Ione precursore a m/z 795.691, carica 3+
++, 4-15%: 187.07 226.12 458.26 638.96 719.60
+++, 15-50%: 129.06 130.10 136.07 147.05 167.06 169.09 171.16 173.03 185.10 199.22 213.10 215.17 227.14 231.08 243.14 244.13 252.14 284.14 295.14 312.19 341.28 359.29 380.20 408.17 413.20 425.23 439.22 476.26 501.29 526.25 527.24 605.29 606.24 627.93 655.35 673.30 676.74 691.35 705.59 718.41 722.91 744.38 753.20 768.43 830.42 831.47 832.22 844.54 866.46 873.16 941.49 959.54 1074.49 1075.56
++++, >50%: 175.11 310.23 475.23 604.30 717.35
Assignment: KNS(ph)ITEISDNEDELLEYHR (confidence 0.75); alternatively KNSIT(ph)EISDNEDELLEYHR (confidence 0.15); alternatively KNSITEIS(ph)DNEDELLEYHR (confidence 0.10)
Localization is not certain.
From protein: Pleckstrin homology-like domain family B member 1 (Phldb1, Q6PDH0)
Fragment annotation, assuming the first: 136.07 [Imm-Y] | 175.11 [y1+] | 213.10 [b4-H3PO4++] | 215.17 [a2+] | 226.12 [b2-NH3+] | 243.14 [b2+] | 295.14 [y2-NH3+] | 312.19 [y2+] | 359.29 [y5++] | 425.23 [b4-H3PO4+] | 475.23 [y3+] | 476.26 [y3+ isotope] | 604.30 [y4+] | 605.29 [y4+ isotope] | 655.35 [b6-H3PO4+] | 717.35 [y5+] | 718.41 [y5+ isotope] | 753.20 [b6+ or y18+++] | 768.43 [b7-H3PO4+] | 830.42 [y6+] | 831.47 [y6+ isotope] | 866.46 [b7+] | 941.49 [y7-H2O+] | 959.54 [y7+] | 1074.49 [y8+] | 1075.56 [y8+ isotope]

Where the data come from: Sample from Mus musculus. Instrument used: Orbitrap Fusion Lumos. Fragment masses are of low resolution, good to about 0.5 m/z.